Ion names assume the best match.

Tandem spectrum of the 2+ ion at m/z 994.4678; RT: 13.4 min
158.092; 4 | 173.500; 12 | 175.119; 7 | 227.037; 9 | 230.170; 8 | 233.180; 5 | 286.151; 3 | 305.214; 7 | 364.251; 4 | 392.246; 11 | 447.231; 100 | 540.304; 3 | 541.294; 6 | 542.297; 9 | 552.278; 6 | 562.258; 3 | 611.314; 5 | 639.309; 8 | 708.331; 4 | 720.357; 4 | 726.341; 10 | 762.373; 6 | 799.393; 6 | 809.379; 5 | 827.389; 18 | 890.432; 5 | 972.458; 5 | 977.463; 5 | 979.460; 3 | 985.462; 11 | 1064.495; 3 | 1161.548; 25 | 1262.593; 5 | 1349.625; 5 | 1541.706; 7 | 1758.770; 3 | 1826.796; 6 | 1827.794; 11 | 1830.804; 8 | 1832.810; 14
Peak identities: 158.092 y1-NH3 | 175.119 y1 | 286.151 y2-NH3 | 305.214 intact tag | 364.251 a1 | 392.246 b1 | 447.231 y4 | 552.278 b2 | 562.258 y5 | 611.314 a3 | 639.309 b3 | 708.331 b4-H2O | 726.341 b4 | 762.373 y7 | 799.393 a5 | 809.379 b5-H2O | 827.389 b5 | 890.432 y9 | 977.463 y10 | 985.462 precursor-H2O²⁺ | 1064.495 y11 | 1161.548 y12 | 1262.593 y13 | 1349.625 y14 | 1541.706 b13
Candidates: {"[TMTpro]-SC[Carbamidomethyl]SSTPSSGATVDSGQR": "confident"}
Mods: a TMTpro tag on the N-terminus and carbamidomethylation on C2 | Monoisotopic mass: 1986.9237 Da | Share of listed intensity explained: 72% | Bond coverage: 12 of 16 | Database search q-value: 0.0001 | Neutral mass: 1986.921 Da

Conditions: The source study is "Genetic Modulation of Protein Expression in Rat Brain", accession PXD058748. The sample was obtained from Rattus norvegicus. Conditions of this sample: material: whole brain. Protein cleavage by trypsin. MS/MS on Orbitrap Fusion, fragmentation by HCD.